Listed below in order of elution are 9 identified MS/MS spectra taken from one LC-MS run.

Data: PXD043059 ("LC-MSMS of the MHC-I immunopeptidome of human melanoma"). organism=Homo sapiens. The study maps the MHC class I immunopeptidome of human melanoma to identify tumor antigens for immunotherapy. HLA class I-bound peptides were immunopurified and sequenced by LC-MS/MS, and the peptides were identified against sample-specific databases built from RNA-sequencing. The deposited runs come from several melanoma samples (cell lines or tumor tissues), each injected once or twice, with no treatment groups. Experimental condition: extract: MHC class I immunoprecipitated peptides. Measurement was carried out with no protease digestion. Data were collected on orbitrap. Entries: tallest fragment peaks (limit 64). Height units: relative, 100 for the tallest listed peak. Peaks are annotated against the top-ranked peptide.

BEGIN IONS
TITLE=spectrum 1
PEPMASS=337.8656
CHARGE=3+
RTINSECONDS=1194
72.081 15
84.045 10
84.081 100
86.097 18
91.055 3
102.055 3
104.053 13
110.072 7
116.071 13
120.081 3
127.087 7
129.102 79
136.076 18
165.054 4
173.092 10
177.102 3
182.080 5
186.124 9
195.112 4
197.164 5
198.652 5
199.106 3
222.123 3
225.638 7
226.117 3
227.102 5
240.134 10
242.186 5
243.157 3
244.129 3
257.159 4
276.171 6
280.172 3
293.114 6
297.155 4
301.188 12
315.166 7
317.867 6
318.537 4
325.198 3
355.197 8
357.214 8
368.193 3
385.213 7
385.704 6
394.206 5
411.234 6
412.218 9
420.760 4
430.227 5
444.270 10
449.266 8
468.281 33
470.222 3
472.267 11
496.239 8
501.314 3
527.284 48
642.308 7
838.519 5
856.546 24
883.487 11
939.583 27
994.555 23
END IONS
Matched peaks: y1 (116.07) | y2 (173.09) | y3 (301.19) | y4 (430.23) | y5 (527.28) | y6 (642.31) | y7 2+ (385.70) | y8 (883.49) | b2 (242.19) | b4 2+ (243.16) | y4-H2O (412.22) | b4-NH3 (468.28) | int. EKG-H2O (297.16) | int. EKG (315.17) | int. PEK (355.20) | int. LKD (357.21) | int. KDPE (470.22) | imm(E-H2O) (84.05) | imm(K-NH3) (84.08) | imm(L/I) (86.10) | imm(E) (102.06)
First choice: KLKDPEKGP (confidence 0.99)
Order not shown by the fragments: none

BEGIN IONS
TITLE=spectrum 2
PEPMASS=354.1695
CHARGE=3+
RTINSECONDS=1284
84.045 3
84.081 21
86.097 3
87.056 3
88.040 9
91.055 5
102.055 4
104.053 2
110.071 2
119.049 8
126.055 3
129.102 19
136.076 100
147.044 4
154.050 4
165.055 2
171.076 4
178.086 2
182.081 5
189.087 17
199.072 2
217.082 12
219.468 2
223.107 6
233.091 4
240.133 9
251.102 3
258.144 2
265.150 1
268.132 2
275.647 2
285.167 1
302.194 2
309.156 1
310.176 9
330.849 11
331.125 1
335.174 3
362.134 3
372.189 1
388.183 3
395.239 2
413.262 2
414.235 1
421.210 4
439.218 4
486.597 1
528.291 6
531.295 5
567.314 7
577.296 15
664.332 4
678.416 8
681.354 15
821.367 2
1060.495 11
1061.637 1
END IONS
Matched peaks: y1 (182.08) | y2 (310.18) | y3 (439.22) | y4 (567.31) | y5 (681.35) | b2 (251.10) | y3-H2O (421.21) | y4-NH3 2+ (275.65) | y5-NH3 (664.33) | b2-H2O (233.09) | b3-H2O (362.13) | a2 (223.11) | precursor (1060.50) | int. SE-CO (189.09) | int. SE-H2O (199.07) | int. SE (217.08) | int. KE-H2O (240.13) | int. KE (258.14) | int. SEN (331.13) | int. ENK (372.19) | imm(E-H2O) (84.05) | imm(K-NH3) (84.08) | imm(N) (87.06) | imm(E) (102.06) | imm(Y) (136.08)
First choice: YSENKEKY (confidence 0.99)
Order not shown by the fragments: Y1-S2

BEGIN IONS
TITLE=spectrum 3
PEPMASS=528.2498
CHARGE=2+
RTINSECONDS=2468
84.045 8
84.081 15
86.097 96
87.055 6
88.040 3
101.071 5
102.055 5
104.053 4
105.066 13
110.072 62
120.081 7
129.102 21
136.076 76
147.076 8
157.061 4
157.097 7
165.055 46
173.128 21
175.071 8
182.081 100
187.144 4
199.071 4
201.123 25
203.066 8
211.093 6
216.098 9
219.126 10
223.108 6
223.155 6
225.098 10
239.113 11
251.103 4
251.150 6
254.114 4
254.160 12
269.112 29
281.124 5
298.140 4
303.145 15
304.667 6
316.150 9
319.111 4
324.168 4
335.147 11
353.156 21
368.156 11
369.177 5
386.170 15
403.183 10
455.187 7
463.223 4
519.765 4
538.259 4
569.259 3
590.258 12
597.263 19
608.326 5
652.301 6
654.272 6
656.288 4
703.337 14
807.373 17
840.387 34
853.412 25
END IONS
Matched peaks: y2 (303.15) | y5 (590.26) | y6 (703.34) | y7 (840.39) | b2 (216.10) | b3 (353.16) | b6 (652.30) | y4-H2O 2+ (251.10) | b2-NH3 (199.07) | b3-H2O (335.15) | imm(Q-NH3) (84.05) | imm(L/I) (86.10) | imm(D) (88.04) | imm(Q) (101.07) | imm(H) (110.07) | imm(F) (120.08)
First choice: SQHIADTHF (confidence 0.99)
Order not shown by the fragments: S1-Q2, A5-D6, H8-F9

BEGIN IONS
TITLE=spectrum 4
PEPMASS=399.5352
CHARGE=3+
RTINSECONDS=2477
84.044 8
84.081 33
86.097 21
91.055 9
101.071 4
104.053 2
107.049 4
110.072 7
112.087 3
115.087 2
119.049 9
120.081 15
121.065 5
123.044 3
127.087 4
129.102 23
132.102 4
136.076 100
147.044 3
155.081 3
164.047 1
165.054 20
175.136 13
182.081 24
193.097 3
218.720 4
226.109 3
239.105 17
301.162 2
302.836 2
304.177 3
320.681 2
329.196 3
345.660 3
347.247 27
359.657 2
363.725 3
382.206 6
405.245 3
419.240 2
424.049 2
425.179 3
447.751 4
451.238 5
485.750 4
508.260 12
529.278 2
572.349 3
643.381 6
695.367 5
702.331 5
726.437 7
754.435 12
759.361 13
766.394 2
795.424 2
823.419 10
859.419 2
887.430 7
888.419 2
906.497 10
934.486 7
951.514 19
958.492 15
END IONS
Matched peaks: y1 (182.08) | y2 (239.11) | b5 2+ (329.20) | b6 (754.44) | b7 2+ (451.24) | b8 (958.49) | b9 2+ (508.26) | b2-H2O 2+ (120.08) | b5-NH3 2+ (320.68) | b9-CH4SO (951.51) | a6 (726.44) | imm(Q-NH3) (84.04) | imm(K-NH3) (84.08) | imm(Q) (101.07) | imm(M) (104.05) | imm(R-NH3) (112.09) | imm(Y) (136.08)
First choice: KQFRPPM[Oxidation]GGY (confidence 0.99)
Order not shown by the fragments: K1-P5

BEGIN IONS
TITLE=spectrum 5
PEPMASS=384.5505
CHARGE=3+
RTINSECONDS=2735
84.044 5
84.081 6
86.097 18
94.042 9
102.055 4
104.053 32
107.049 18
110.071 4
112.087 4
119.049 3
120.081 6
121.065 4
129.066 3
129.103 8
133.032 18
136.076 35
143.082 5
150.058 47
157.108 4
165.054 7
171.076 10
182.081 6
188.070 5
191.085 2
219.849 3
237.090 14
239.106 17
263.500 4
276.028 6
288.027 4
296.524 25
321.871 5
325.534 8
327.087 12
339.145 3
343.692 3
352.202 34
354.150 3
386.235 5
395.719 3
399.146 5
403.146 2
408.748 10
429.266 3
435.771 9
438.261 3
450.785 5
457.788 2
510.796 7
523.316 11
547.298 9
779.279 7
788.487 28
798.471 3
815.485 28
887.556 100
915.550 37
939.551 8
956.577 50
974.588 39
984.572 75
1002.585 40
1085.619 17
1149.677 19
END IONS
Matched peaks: y1 (150.06) | y2 (237.09) | b4 (547.30) | b5 2+ (352.20) | b6 2+ (408.75) | b7 (915.55) | b8 (1002.59) | b5-NH3 2+ (343.69) | b6-H2O (798.47) | b8-H2O (984.57) | a7 (887.56) | a8 (974.59) | imm(K-NH3) (84.08) | imm(L/I) (86.10) | imm(M) (104.05) | imm(R-NH3) (112.09) | imm(F) (120.08)
First choice: RFKDRIVSM (confidence 0.99)
Order not shown by the fragments: R1-D4

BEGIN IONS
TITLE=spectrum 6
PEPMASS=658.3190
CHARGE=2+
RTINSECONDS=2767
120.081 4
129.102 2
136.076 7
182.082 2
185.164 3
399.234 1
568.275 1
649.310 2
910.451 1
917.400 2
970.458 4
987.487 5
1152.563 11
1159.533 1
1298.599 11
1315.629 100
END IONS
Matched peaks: y1 (182.08) | y7 (917.40) | y9 (1159.53) | b3 (399.23) | b8 (987.49) | b8-NH3 (970.46) | precursor-H2O 2+ (649.31) | precursor (1315.63) | imm(F) (120.08) | imm(Y) (136.08)
First choice: RLEERSSEFY (confidence 0.90)
Order not shown by the fragments: L2-E3, E4-E8

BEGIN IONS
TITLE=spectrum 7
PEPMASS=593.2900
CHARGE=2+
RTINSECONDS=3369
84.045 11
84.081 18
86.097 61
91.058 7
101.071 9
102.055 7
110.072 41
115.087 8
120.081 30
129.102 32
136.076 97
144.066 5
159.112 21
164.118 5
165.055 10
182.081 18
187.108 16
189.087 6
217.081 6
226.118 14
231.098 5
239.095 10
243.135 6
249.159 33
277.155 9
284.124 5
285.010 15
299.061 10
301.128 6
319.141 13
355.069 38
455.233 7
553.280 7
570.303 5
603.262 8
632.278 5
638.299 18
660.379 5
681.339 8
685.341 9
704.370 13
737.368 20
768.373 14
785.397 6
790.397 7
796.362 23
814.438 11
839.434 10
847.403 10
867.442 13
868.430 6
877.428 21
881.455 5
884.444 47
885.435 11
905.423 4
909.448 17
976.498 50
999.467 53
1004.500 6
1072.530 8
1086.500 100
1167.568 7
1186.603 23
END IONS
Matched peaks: y1 (182.08) | y2 (319.14) | y4 (638.30) | y5 (737.37) | y6 (884.44) | y7 (999.47) | y8 (1086.50) | b2 (187.11) | b6 (704.37) | b7 (867.44) | b8 (1004.50) | y2-H2O (301.13) | b3-H2O (284.12) | a2 (159.11) | a8 (976.50) | imm(H) (110.07) | imm(F) (120.08) | imm(Y) (136.08)
First choice: VSDFVRYHY (confidence 0.99)
Order not shown by the fragments: none

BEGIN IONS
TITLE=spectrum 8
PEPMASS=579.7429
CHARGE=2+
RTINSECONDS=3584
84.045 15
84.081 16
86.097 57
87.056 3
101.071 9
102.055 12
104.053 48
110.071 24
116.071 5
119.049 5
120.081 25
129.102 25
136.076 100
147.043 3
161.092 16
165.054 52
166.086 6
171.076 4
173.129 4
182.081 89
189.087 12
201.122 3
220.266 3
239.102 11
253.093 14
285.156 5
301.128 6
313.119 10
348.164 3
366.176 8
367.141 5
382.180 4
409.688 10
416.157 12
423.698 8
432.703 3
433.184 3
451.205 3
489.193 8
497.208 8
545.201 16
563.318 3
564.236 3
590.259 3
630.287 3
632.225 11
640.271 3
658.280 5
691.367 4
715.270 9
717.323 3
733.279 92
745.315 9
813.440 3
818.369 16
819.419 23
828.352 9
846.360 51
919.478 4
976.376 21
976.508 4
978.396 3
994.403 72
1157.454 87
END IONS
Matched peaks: y1 (182.08) | y2 (313.12) | b2 (189.09) | b6 (733.28) | b6 2+ (367.14) | b7 (846.36) | b2-H2O (171.08) | b6-H2O (715.27) | b7-H2O (828.35) | a2 (161.09) | a7 (818.37) | int. HD (253.09) | int. YH (301.13) | int. HDI (366.18) | int. YHD (416.16) | int. EYHD (545.20) | imm(E-H2O) (84.05) | imm(L/I) (86.10) | imm(E) (102.06) | imm(M) (104.05) | imm(H) (110.07) | imm(Y) (136.08)
First choice: TSEYHDIMY (confidence 0.99)
Order not shown by the fragments: T1-S2, E3-D6

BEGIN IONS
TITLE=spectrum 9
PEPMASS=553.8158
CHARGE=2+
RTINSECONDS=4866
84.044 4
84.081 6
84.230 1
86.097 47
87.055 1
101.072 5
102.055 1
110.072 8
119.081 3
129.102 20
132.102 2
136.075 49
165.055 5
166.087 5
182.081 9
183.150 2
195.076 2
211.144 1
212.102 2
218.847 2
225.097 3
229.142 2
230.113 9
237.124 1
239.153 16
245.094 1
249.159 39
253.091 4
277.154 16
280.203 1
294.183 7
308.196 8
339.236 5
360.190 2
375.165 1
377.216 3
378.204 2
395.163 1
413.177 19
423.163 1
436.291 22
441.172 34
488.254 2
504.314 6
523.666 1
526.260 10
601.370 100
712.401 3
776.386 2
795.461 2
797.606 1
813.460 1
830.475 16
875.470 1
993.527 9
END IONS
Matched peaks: y1 (166.09) | y2 (294.18) | y4 (504.31) | y5 (601.37) | y7 (830.48) | y8 (993.53) | b2 (277.15) | b3 (378.20) | b7 (813.46) | y6-NH3 (712.40) | b3-H2O (360.19) | b4-H2O (488.25) | a2 (249.16) | int. PL-CO (183.15) | int. PL (211.14) | int. TQ-H2O (212.10) | int. TQ (230.11) | int. PPL (308.20) | int. PLK (339.24) | int. PPLK (436.29) | imm(Q-NH3) (84.04) | imm(K-NH3) (84.08) | imm(L/I) (86.10) | imm(Q) (101.07) | imm(Y) (136.08)
First choice: LYTQPPLKF (confidence 0.99)
Order not shown by the fragments: P6-L7